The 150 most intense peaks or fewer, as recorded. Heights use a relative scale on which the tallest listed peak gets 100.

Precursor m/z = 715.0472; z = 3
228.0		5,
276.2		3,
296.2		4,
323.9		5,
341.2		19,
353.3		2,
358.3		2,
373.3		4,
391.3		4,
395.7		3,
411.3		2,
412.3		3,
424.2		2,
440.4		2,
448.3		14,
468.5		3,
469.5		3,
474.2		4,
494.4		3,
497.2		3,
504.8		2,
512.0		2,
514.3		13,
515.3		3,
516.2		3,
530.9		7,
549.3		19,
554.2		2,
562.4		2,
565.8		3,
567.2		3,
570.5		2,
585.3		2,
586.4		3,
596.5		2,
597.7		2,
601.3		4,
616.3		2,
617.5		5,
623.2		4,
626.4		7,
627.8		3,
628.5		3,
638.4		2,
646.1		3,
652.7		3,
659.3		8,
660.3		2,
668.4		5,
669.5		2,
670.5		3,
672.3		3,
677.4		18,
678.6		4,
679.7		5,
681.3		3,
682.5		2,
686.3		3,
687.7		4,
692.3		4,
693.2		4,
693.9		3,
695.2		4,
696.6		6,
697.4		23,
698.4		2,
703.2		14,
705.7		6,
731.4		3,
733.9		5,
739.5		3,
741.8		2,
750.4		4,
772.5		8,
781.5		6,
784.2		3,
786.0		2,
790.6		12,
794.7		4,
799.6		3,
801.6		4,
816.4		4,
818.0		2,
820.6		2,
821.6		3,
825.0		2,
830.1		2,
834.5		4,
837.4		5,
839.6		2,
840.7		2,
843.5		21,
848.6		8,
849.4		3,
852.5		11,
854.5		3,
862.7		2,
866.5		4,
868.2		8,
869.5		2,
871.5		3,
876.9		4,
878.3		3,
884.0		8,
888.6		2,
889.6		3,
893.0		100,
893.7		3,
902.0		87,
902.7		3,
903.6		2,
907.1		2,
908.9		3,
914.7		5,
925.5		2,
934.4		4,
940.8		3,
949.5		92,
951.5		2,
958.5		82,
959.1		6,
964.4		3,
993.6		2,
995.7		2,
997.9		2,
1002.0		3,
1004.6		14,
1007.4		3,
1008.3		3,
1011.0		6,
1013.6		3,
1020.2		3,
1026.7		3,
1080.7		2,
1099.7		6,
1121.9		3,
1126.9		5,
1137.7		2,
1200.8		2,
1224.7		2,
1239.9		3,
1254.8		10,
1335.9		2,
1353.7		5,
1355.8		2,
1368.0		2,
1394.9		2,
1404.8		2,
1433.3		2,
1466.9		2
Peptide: NLIVDALDATLDVLQTGDTR (prob. 99%)
Molecular formula: C91H155N25O34
Mass error: +1.4 ppm
Intensity explained: 59%
Bond coverage: 15 of 19
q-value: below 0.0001
Organism: Staphylococcus aureus
Measured neutral mass: 2142.120 Da
Fragment ions:
276.2 → y2
341.2 → b3
373.3 → y3-H2O
391.3 → y3
440.4 → b4
448.3 → y4
514.3 → b10^2
549.3 → y5
626.4 → b6
677.4 → y6
703.2 → y13^2
739.5 → b7
790.6 → y7
843.5 → y16-H2O^2
848.6 → b16^2
852.5 → y16^2
854.5 → b8
868.2 → b17-H2O^2
871.5 → y8-H2O
889.6 → y8
893.0 → y17-H2O^2
902.0 → y17^2
949.5 → y18-H2O^2
958.5 → y18^2
1004.6 → y9
1254.8 → b12
1353.7 → b13
1404.8 → y13
1466.9 → b14

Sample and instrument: The sample material stems from Staphylococcus aureus subsp. aureus str. Newman. The digesting enzyme was trypsin. Fragmentation method: CID. MS2 resolution: low (0.5 m/z tolerance).